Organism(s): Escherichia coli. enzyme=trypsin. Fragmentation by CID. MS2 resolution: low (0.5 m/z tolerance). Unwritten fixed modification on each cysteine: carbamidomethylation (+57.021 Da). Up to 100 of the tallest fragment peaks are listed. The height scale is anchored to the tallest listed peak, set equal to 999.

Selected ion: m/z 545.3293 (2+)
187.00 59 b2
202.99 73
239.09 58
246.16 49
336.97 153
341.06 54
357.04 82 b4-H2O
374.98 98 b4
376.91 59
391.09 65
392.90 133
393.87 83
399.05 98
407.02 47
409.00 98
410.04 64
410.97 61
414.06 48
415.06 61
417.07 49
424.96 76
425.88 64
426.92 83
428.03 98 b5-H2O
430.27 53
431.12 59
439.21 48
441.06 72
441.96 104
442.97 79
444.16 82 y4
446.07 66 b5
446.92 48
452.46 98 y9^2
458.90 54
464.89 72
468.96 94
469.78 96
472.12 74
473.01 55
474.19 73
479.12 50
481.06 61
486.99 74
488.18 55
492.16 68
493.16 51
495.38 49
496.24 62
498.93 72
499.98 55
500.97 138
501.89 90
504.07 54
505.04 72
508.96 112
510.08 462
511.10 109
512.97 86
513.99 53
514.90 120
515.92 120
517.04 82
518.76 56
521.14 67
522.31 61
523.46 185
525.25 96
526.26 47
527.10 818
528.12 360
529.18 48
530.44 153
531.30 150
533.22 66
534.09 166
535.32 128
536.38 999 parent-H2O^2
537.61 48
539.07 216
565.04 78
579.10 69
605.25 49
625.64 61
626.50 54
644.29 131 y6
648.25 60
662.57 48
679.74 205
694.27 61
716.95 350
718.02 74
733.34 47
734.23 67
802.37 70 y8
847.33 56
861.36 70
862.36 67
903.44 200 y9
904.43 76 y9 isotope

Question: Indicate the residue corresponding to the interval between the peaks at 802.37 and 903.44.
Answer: Between the peaks lies a gap of 101.07, matching threonine (T), for which the residue mass is 101.05.

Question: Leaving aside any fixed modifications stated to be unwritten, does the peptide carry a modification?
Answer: No, nothing to report.

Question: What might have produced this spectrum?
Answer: {"SVTSAISLLAK": "99%"}